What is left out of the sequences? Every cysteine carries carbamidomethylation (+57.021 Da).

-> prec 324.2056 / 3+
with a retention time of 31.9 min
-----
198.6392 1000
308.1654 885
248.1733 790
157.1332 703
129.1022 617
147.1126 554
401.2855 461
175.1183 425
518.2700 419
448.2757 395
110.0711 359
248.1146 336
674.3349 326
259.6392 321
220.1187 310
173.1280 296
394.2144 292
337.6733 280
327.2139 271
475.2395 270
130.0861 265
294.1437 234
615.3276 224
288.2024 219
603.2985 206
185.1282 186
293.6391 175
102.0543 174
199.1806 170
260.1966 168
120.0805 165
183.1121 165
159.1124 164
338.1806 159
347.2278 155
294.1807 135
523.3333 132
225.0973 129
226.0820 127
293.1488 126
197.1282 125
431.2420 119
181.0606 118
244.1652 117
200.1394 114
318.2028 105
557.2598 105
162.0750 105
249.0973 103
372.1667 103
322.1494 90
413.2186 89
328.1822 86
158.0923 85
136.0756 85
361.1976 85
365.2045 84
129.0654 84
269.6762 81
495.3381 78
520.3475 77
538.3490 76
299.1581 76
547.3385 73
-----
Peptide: LRGPVTSIK
Conf.: 90%
PTMs: none; Calculated monoisotopic mass: 969.5971 Da; Precursor error: -2.2 ppm; Bonds covered: 6 of 8; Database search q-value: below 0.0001; From protein: DNA-binding protein SMUBP-2 (Ighmbp2, G3IEZ7); Protein positions: 664-672; Precursor neutral mass: 969.595 Da; Order taken from the database: L1-G3
Fragment annotation: 129.1022: y1-H2O, 130.0861: y1-NH3, 147.1126: y1, 260.1966: y2, 318.2028: prec-H2O^3, 327.2139: b3, 347.2278: y3, 448.2757: y4, 495.3381: a5, 523.3333: b5, 547.3385: y5

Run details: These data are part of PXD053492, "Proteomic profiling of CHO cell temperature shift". The sample analysed here came from Cricetulus griseus. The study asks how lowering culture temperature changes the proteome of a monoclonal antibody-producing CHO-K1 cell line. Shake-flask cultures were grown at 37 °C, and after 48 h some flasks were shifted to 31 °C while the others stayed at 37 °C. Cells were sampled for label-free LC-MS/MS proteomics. The digestion used trypsin. Spectra were recorded on Orbitrap Eclipse using HCD fragmentation.